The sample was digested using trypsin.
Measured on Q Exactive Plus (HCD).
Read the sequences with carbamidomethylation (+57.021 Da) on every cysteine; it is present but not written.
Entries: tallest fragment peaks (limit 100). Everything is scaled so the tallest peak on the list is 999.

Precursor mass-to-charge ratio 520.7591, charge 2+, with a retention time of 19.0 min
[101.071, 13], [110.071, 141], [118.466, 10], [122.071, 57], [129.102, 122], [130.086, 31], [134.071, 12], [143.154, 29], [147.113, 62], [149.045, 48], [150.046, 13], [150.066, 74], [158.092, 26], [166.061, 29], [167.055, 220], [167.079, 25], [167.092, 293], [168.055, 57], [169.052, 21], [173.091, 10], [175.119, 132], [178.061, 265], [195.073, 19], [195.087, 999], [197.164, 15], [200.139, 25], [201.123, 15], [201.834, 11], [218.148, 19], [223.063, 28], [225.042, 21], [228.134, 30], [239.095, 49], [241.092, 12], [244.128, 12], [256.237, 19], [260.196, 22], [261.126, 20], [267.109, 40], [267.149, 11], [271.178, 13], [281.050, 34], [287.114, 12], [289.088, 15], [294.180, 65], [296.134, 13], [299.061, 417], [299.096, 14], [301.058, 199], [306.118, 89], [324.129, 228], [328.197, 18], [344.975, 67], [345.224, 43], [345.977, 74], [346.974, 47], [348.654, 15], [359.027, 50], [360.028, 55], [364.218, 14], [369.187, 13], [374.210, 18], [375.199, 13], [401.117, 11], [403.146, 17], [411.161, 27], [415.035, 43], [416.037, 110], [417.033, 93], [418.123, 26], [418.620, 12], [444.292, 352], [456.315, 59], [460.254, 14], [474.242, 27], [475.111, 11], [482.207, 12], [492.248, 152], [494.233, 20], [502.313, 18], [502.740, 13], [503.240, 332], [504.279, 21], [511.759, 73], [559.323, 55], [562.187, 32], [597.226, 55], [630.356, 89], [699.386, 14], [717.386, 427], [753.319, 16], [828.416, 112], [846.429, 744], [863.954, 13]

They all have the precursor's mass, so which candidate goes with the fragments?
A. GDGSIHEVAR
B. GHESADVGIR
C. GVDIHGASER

Option: B; peptide: GHESADVGIR.

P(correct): 0.99
Marked peaks:
110.071	imm(H)
158.092	y1-NH3
167.092	a2
175.119	y1
195.087	b2
267.109	int(HE)
271.178	y2-NH3
296.134	a3
306.118	b3-H2O
324.129	b3
328.197	y3-NH3
345.224	y3
348.654	b7(2+)
403.146	int(ESAD)
411.161	b4
444.292	y4
492.248	y9(2+)
511.759	precursor-H2O(2+)
559.323	y5
597.226	b6
630.356	y6
717.386	y7
753.319	b8
828.416	y8-H2O
846.429	y8